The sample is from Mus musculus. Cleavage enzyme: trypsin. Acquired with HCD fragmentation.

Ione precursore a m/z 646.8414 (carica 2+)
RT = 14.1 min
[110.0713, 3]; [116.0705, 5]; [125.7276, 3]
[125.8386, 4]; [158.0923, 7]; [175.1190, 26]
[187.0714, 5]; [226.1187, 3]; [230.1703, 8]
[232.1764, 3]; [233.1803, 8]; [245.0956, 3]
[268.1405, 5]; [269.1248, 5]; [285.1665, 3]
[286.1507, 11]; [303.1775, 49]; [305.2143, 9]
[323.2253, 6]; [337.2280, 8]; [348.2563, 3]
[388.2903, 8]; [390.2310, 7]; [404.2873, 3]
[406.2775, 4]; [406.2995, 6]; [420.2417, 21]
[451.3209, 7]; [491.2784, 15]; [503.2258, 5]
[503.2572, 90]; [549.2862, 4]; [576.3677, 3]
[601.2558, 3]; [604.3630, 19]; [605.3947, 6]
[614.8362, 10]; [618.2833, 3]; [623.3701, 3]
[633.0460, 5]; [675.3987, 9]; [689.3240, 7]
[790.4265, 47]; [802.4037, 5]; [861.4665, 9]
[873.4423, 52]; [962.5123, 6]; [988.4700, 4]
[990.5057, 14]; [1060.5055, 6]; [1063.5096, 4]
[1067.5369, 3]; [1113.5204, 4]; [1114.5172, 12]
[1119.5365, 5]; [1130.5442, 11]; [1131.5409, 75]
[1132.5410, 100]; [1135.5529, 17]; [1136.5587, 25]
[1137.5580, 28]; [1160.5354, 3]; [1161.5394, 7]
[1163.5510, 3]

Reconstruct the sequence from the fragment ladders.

Since the precursor at m/z 646.8414 has charge 2+, its neutral mass is 1291.668 Da.

y-ion ladder, read starting at the C-terminus, from H2O plus a proton (19.018):
y1 175.1190: +156.1012 = R
y2 303.1775: +128.0585 = Q
y4 503.2572: +200.0797 = a gap, perhaps A + E
y5 618.2833: +115.0261 = D
y6 689.3240: +71.0407 = A
y7 802.4037: +113.0797 = L/I
y8 873.4423: +71.0386 = A
Subtract the last y ion from the whole peptide (MH+): 419.23 = D with the terminal +304.21

From the N-terminus, the b series, with one proton (1.007) as its origin:
b1 420.2417: +419.2344 = D with the terminal +304.21
b2 491.2784: +71.0367 = A
b3 604.3630: +113.0846 = L/I
b4 675.3987: +71.0357 = A
b5 790.4265: +115.0278 = D
b6 861.4665: +71.0400 = A
b7 990.5057: +129.0392 = E
Going from the last b ion to the whole peptide (MH+ minus water): 284.16 = a gap, perhaps Q + R

The matched sequence, [TMTpro]-DAIADAEQR, has a theoretical mass of 1291.669 Da. The ladders do not distinguish L from I.

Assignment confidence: very high, 99%
Peak annotations: 158.0923 is y1-NH3; 175.1190 is y1; 187.0714 is int AD; 285.1665 is y2-H2O; 286.1507 is y2-NH3; 303.1775 is y2; 305.2143 is whole tag; 420.2417 is b1; 491.2784 is b2; 503.2572 is y4; 576.3677 is a3; 601.2558 is y5-NH3; 604.3630 is b3; 618.2833 is y5; 675.3987 is b4; 689.3240 is y6; 790.4265 is b5; 802.4037 is y7; 861.4665 is b6; 873.4423 is y8; 962.5123 is a7; 990.5057 is b7